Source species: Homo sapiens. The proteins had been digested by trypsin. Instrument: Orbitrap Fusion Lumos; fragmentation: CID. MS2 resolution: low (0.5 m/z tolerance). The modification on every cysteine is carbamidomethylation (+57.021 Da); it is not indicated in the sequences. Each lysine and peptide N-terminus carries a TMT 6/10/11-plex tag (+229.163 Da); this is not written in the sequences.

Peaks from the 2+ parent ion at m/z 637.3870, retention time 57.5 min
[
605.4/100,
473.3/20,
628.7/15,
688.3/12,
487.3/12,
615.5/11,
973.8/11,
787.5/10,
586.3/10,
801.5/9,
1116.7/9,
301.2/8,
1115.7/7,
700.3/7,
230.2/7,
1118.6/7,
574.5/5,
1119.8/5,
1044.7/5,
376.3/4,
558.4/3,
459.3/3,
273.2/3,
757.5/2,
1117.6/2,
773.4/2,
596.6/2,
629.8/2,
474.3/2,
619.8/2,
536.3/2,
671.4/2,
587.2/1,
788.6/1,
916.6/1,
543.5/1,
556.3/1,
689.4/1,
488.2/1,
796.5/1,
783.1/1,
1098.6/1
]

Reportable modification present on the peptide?
Modifications to report: none.

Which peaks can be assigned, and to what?
376.3 = y1 +K, 473.3 = y2 +P, 574.5 = y3 +T, 688.3 = y4 +N, 787.5 = y5 +V, 301.2 = b1 +A, 487.3 = b2 +W, 586.3 = b3 +V, 700.3 = b4 +N, 801.5 = b5 +T, 273.2 = a1, 459.3 = a2, 558.4 = a3, 773.4 = a5, 628.7 = precursor-H2O^2, 474.3 = y2 isotope, 488.2 = b2 isotope, 587.2 = b3 isotope, 689.4 = y4 isotope, 788.6 = y5 isotope

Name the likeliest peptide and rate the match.
AWVNTPK
Posterior probability: 0.99

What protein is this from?
Peroxiredoxin-1 (PRDX1, Q06830), residues 86 to 92.

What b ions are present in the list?
b1, b2, b3, b4 and b5.